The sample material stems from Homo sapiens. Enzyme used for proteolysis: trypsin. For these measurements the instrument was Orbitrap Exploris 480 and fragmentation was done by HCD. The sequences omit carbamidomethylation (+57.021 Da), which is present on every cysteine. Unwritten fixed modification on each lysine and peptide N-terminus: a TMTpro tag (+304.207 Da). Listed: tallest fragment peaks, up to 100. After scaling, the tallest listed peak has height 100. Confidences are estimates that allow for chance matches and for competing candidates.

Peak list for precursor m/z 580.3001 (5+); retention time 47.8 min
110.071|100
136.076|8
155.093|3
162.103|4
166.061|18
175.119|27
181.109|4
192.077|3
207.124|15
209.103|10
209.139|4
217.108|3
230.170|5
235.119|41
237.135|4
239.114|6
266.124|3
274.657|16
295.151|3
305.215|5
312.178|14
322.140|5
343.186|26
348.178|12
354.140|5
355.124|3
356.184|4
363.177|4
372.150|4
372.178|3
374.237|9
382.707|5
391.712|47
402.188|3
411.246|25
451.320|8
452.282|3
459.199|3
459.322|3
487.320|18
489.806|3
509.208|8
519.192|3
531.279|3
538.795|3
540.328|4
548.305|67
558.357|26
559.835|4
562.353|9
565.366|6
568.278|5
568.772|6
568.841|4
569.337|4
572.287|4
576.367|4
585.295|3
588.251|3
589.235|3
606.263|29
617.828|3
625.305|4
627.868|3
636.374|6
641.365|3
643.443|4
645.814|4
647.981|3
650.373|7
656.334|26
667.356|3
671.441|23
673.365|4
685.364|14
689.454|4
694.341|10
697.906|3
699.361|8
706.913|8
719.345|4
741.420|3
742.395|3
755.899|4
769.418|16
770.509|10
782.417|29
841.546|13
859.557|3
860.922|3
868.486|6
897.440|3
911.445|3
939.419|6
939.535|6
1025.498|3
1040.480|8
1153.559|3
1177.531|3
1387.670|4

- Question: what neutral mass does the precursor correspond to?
  2896.464 Da, from (m/z − 1.00728) × 5.

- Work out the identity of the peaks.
  imm H	110.071
imm Y	136.076
y1	175.119
AH-CO internal	181.109
PH-CO internal	207.124
AH internal	209.103
HV-CO internal	209.139
PH internal	235.119
HV internal	237.135
HT internal	239.114
HQ internal	266.124
y4^2+	274.657
y2-NH3	295.151
intact tag	305.215
y2	312.178
TGY internal	322.140
y5^2+	343.186
PHQ internal	363.177
QQD internal	372.150
PHH internal	372.178
y6^2+	391.712
y3	411.246
HTGY internal	459.199
b2-H3PO4	487.320
b7-H3PO4^2+	489.806
HQQD internal	509.208
y4-NH3	531.279
b7^2+	538.795
b8-H3PO4^2+	540.328
y4	548.305
b3-H3PO4	558.357
y9-H2O^2+	568.278
y9-NH3^2+	568.772
b9-H3PO4^2+	568.841
b9-H3PO4^2+ 13C	569.337
b2	585.295
PHQQD internal	606.263
b9^2+	617.828
y10^2+	645.814
b10-H3PO4^2+	650.373
b3	656.334
b4-H3PO4	671.441
y5	685.364
y11^2+	694.341
b10^2+	699.361
b11-H3PO4^2+	706.913
a4	741.420
b11^2+	755.899
b4	769.418
b5-H3PO4	770.509
y6	782.417
b6-H3PO4	841.546
y14^2+	860.922
b5	868.486
y7	897.440
y15^2+	911.445
y8	1025.498
y9	1153.559
y11	1387.670

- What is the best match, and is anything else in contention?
  S[Phospho]LALVAHTGYLPHQQDPHHVHR
Estimated confidence: 99%